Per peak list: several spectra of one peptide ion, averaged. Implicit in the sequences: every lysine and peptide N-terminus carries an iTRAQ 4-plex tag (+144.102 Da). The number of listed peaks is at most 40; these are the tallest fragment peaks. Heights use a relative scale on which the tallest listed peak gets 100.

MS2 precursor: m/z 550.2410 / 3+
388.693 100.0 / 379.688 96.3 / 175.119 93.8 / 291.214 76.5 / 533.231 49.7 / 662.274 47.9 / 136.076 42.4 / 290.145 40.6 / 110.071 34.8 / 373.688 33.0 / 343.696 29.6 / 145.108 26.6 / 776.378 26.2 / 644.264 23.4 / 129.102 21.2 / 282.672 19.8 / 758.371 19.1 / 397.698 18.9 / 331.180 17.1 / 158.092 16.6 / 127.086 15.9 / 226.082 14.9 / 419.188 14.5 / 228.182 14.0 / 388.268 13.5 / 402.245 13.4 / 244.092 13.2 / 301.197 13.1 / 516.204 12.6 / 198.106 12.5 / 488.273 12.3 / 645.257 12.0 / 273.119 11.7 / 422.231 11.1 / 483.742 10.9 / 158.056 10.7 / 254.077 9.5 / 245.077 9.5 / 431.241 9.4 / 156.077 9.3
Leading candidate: RFGSS[Phospho]DIENEDR
Confidence: likely
Runners-up: RFGS[Phospho]SDIENEDR, long shot
Interpreted peaks, taking the likeliest candidate: y(1) = 175.12; y(2) = 290.15; y(3) = 419.19; y(4) = 533.23; y(5) = 662.27; y(1)-NH3 = 158.09; y(2)-NH3 = 273.12; y(4)-NH3 = 516.20; y(5)-H2O = 644.26; b(3)-NH3 = 488.27; b(5)-H3PO4²⁺ = 331.18; b(6)-H3PO4 = 776.38; b(6)-H3PO4²⁺ = 388.69; EN-H2O internal = 226.08; EN internal = 244.09; ED internal = 245.08; intact tag = 145.11; y(5)-H2O+i = 645.26

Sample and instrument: Sample species: Plasmodium falciparum. For these spectra the fragmentation method was HCD.